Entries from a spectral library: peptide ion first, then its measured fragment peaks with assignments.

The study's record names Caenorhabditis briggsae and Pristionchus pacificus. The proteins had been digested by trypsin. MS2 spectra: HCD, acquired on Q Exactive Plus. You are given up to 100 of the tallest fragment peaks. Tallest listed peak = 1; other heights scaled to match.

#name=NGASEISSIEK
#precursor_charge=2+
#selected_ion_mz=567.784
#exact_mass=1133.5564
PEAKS
84.045/0.076 imm(E-18)
84.081/0.103 imm(K-17)
85.029/0.081
86.097/0.475 imm(L/I)
87.056/0.248 a1
88.040/0.351
101.072/0.129 GA-28 internal
102.056/0.048 imm(E)
110.072/0.095
120.081/0.122
127.039/0.053
127.050/0.103
129.066/0.080 GA internal
129.103/0.184 y1-18
130.086/0.085 y1-17
136.076/0.385
144.077/0.210 a2
147.113/0.254 y1
159.077/0.057 AS internal
159.113/0.062
161.093/0.084
171.076/0.107
172.072/0.910 b2
173.056/0.072
173.128/0.091 IS-28 internal
175.119/0.076
177.102/0.051
178.053/0.162
184.072/0.062
189.087/0.192 SE-28 internal
193.097/0.179
198.088/0.078 GAS-18 internal
199.071/0.077 SE-18 internal
201.123/0.110 IS internal
210.026/0.062
215.114/0.166 a3
216.098/0.077 GAS internal
217.083/0.127 SE internal
221.092/0.089
223.108/0.239
225.098/0.108 b3-18
226.082/0.242 b3-17
235.144/0.350
243.109/0.651 b3
258.146/0.088 y2-18
263.139/0.178
276.156/0.157 y2
284.160/0.154
285.119/0.131
308.124/0.046
313.114/0.150 b4-17
320.092/0.099
320.666/0.058
330.140/0.059 b4
364.187/0.099
369.225/0.065
372.717/0.109
387.710/0.047
389.202/0.056
399.190/0.050
402.199/0.088
417.198/0.055 SEIS internal
424.147/0.062
426.246/0.196
437.729/0.069 y8-18^2
442.157/0.073 b5-17
451.732/0.213
476.272/0.111 y4
529.288/0.091
541.262/0.047
541.756/0.059
549.774/0.048
550.268/0.105
557.294/0.102
558.782/0.233 precursor-18^2
560.309/0.055
563.304/0.466 y5
599.306/0.049
607.292/0.049
658.333/0.400
676.388/0.436 y6
678.338/0.136
714.866/0.052
744.428/0.208
763.353/0.061
774.402/0.078
805.432/0.331 y7
821.401/0.051
831.458/0.108
832.461/0.121
874.456/0.068 y8-18
892.462/1.000 y8
894.457/0.050
912.435/0.061
913.446/0.068
945.526/0.049
963.497/0.253 y9
1020.521/0.128 y10
1030.515/0.134
1057.558/0.053
$$$$
ID confidence: fairly confident, 90%

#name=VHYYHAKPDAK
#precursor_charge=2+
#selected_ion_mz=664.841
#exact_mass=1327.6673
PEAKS
96.464/0.128
96.469/0.170
110.072/0.132 imm(H)
115.390/0.066
129.103/0.161 y1-18
147.113/0.163 y1
148.097/0.103
166.061/0.413
170.033/0.061
171.689/0.071
185.253/0.077
198.211/0.075
209.140/0.154 a2
218.150/0.506 y2
220.109/0.193
237.135/1.000 b2
251.151/0.091
254.150/0.110
301.131/0.282 HY internal
342.966/0.097
349.641/0.065
389.219/0.094
400.199/0.367 b3
411.225/0.124
417.211/0.129
428.213/0.073
430.232/0.312 y4
518.270/0.083
546.776/0.080 y9^2
557.254/0.257
558.330/0.078 y5
583.994/0.089
599.230/0.229
603.420/0.081
615.308/0.379 y10^2
646.350/0.095
655.837/0.139 precursor-18^2
656.334/0.184 precursor-17^2
670.667/0.136
714.120/0.103
766.428/0.209 y7
899.440/0.201
929.487/0.293 y8
1027.487/0.142
1092.556/0.514 y9
1111.537/0.176 b9
$$$$
ID confidence: confident, 99%

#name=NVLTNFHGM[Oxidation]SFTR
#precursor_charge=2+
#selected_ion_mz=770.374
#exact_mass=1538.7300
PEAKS
110.071/0.042 imm(H)
110.617/0.021
120.081/0.042 imm(F)
127.087/0.028
129.066/0.021
129.103/0.046
134.323/0.020
136.076/0.059
141.102/0.038
147.113/0.045
169.097/0.068
175.119/0.126 y1
183.230/0.020
186.124/0.810 a2
197.128/0.035 LT-18 internal
201.123/0.029
203.021/0.029
214.119/1.000 b2
215.139/0.077 LT internal
216.099/0.042 TN internal
226.778/0.023
230.115/0.035
250.118/0.021
268.165/0.023
276.166/0.055 y2
299.208/0.029 a3
311.173/0.030
327.203/0.332 b3
341.220/0.055
410.241/0.063 b4-18
423.239/0.038 y3
426.194/0.066 y7^2
428.250/0.119 b4
477.161/0.055
510.268/0.064 y4
524.282/0.070 b5-18
556.753/0.046 y9^2
557.249/0.048
575.275/0.078 y10-64^2
598.764/0.040 y10-17^2
599.853/0.051
607.276/0.260 y10^2
613.294/0.025
614.307/0.025
623.800/0.031
631.819/0.230 y11-64^2
644.349/0.025
650.324/0.156 y6-64
652.242/0.024
654.812/0.094 y11-18^2
655.305/0.061 y11-17^2
663.817/0.505 y11^2
669.305/0.024
672.335/0.043 b6-17
681.851/0.028
686.345/0.064
689.356/0.107 b6
708.330/0.050
713.351/0.090 y12^2
714.325/0.375 y6
718.347/0.069
718.838/0.063
720.327/0.038
720.836/0.084
729.368/0.056
729.863/0.230
730.246/0.033
731.381/0.027
738.374/0.902 precursor-64^2
741.354/0.039
752.854/0.069
753.346/0.110
761.368/0.166 precursor-18^2
761.862/0.419 precursor-17^2
781.411/0.028
787.383/0.180 y7-64
798.432/0.041
826.419/0.081 b7
845.472/0.031
851.385/0.323 y7
883.435/0.033 b8
934.443/0.112
992.532/0.028
998.450/0.216 y8
1048.496/0.138 y9-64
1050.475/0.024
1112.495/0.205 y9
1149.547/0.202 y10-64
1213.542/0.326 y10
1262.630/0.128 y11-64
1326.624/0.192 y11
1327.645/0.135
1328.626/0.048
$$$$
ID confidence: confident, 99%

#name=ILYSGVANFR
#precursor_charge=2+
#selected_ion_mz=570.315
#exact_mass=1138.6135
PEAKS
84.045/0.045
84.081/0.058
85.011/0.021
86.097/1.000 imm(L/I)
86.102/0.033
87.056/0.024 imm(N)
87.080/0.034
96.466/0.066
101.071/0.046
101.496/0.025
102.056/0.041
110.072/0.092
120.081/0.185 imm(F)
129.103/0.085
130.086/0.052
134.993/0.039
136.076/0.284 imm(Y)
136.086/0.029
143.118/0.034 VA-28 internal
146.060/0.073
146.070/0.019
147.113/0.113
159.091/0.017
163.133/0.021
166.965/0.018
169.134/0.028
171.113/0.025 VA internal
171.149/0.378
173.129/0.039
175.119/0.085 y1
178.053/0.028
183.149/0.044
185.165/0.042
187.072/0.035
187.108/0.026
187.144/0.039
189.088/0.025
197.128/0.018
199.145/0.169
199.181/0.465 a2
201.123/0.045
210.025/0.030
211.144/0.020
213.160/0.030
215.140/0.022
223.106/0.029 YS-28 internal
226.870/0.027
227.175/0.287 b2
229.130/0.040
233.130/0.018
240.134/0.021
244.165/0.022
247.083/0.031
249.160/0.037
251.103/0.050 YS internal
261.156/0.018
284.162/0.019
288.204/0.042
290.114/0.020
316.114/0.026
322.186/0.020 y2
345.216/0.044
358.161/0.047
383.156/0.029
390.239/0.026 b3
414.206/0.023
436.229/0.017 y3
440.240/0.020
440.739/0.021
448.224/0.022 y8-18^2
457.231/0.045 y8^2
459.272/0.019
473.251/0.024
488.270/0.027
503.270/0.019
505.262/0.033 y9-17^2
507.266/0.081 y4
527.255/0.018
527.606/0.031
562.281/0.018
563.602/0.028
575.299/0.044
604.803/0.025
606.333/0.038 y5
632.325/0.030
657.848/0.022
663.357/0.146 y6
687.381/0.030
705.354/0.029
710.349/0.018
722.371/0.021
736.288/0.026
750.390/0.271 y7
829.378/0.024
879.456/0.022
895.438/0.030 y8-18
913.453/0.489 y8
915.444/0.025
1026.525/0.057 y9
1049.986/0.018
$$$$
ID confidence: confident, 99%